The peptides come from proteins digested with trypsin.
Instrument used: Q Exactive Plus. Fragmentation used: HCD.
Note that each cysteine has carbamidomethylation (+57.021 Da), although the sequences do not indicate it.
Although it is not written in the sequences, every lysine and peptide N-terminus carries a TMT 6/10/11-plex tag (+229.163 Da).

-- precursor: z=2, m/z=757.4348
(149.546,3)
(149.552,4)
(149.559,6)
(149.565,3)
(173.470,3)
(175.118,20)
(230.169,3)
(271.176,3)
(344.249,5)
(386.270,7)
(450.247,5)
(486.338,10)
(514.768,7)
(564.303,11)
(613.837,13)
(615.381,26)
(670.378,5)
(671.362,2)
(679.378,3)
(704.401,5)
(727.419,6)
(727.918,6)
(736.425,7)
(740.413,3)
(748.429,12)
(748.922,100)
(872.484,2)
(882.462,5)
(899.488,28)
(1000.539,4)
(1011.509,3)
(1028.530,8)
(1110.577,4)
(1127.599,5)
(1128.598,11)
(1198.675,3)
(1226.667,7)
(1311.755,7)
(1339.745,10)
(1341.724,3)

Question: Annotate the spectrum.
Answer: {"175.118": "y1 +R", "486.338": "y4 +VVI", "615.381": "y5 +E", "872.484": "y8 +AAD", "1000.539": "y9 +Q", "1128.598": "y10 +Q", "386.270": "b1 +R", "899.488": "b6", "450.247": "b6 2+", "1028.530": "b7 +E", "514.768": "b7 2+", "1127.599": "b8 +V", "564.303": "b8 2+", "1226.667": "b9 +V", "613.837": "b9 2+", "1339.745": "b10 +I", "670.378": "b10 2+", "271.176": "y2-NH3", "882.462": "b6-NH3", "1011.509": "b7-NH3", "1110.577": "b8-NH3", "1198.675": "a9", "1311.755": "a10", "748.429": "p-H2O 2+", "748.922": "p-NH3 2+", "230.169": "whole tag"}

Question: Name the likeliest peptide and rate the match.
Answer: RQQAADEVVIR (prob. 0.99)

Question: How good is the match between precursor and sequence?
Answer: That is an error of -1.6 ppm, since the calculated m/z is 757.4360.

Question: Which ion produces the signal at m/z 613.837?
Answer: The identity of the m/z 613.837 peak is b9 2+: the first 9 residues (RQQAADEVV), charge 2+.

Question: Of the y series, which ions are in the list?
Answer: y1, y4, y5, y8, y9 and y10.

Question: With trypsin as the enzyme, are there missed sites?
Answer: n = 1; after R1.